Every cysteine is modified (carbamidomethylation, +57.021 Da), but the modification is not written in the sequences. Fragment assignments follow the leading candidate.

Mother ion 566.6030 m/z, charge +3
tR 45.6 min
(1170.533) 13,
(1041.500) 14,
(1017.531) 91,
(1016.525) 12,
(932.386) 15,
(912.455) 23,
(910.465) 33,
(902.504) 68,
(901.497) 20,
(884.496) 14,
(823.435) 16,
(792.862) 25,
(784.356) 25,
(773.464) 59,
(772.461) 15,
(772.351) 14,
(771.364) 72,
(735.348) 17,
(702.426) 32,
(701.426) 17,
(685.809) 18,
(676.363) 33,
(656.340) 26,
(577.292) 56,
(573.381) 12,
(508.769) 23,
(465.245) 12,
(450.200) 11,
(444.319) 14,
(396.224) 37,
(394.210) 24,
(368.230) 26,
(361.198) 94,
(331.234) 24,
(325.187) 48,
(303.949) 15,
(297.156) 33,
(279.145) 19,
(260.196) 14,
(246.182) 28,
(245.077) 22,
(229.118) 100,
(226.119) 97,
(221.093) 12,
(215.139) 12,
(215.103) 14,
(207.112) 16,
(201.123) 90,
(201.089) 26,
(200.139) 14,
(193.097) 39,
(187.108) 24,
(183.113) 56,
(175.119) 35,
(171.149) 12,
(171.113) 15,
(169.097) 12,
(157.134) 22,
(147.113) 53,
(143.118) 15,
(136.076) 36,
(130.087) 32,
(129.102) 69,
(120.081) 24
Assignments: y1-H2O+ (129.102); y1-NH3+ (130.087); immonium Y (136.076); y1+ (147.113); a2+ (201.123); b2+ (229.118); y2+ (246.182); y11++ (685.809); y12++ (735.348); y6+ (784.356); y13++ (792.862); y7+ (912.455); y8+ (1041.500); y9+ (1170.533)
Best hit: IDVAEEEKYDMEVK 99%
Modified residues: none; Elemental formula: C73H116N16O28S; Error: +0.4 ppm; Explained intensity: 27%; Bonds covered: 9 of 13; Source protein: Troponin I, fast skeletal muscle (Tnni2, P13412); Protein's organism: Mus musculus; Precursor neutral mass: 1696.787 Da
Likely interfering peptide: LDEAEQLALK [z=2] - y2+ (260.196); y3+ (331.234); y4+ (444.319); y6+ (701.426); y7+ (772.461); y8+ (901.497); y9+ (1016.525)

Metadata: Sample origin: Mus musculus. Proteins were cut into peptides with trypsin. Mass spectrometer: Q Exactive HF. Fragmentation method: HCD.